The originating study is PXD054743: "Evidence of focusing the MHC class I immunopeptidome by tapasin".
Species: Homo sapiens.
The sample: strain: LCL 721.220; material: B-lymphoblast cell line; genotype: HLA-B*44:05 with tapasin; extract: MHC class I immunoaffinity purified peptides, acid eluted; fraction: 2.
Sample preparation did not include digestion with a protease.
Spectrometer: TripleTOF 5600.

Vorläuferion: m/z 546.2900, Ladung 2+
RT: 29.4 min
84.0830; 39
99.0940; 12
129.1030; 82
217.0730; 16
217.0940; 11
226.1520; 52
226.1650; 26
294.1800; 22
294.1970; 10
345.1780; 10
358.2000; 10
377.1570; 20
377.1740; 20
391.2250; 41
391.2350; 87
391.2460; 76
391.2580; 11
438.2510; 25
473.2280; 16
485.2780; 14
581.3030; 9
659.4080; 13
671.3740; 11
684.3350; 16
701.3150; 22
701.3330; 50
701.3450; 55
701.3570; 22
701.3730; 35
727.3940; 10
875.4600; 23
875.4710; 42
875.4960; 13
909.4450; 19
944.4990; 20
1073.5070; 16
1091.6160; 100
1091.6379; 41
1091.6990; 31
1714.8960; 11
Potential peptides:
  SEKQLDPKF (near certain, 99%)
Modifications: none; Elemental formula: C49H78N12O16; Calculated mass: 1090.5659 Da; Precursor mass error: -0.4 ppm; Intensity explained: 18%; Cleavages seen: 4 of 8; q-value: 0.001; Protein match: Guanylate-binding protein 6 (GBP6, Q6ZN66); Observed mass: 1090.565 Da; Order not shown by the fragments: S1-E2, Q4-D6, K8-F9
Peak annotations:
mz,ion
391.2350,y3
701.3450,b6
438.2510,y7²⁺
294.1800,y2
875.4960,y7
345.1780,b3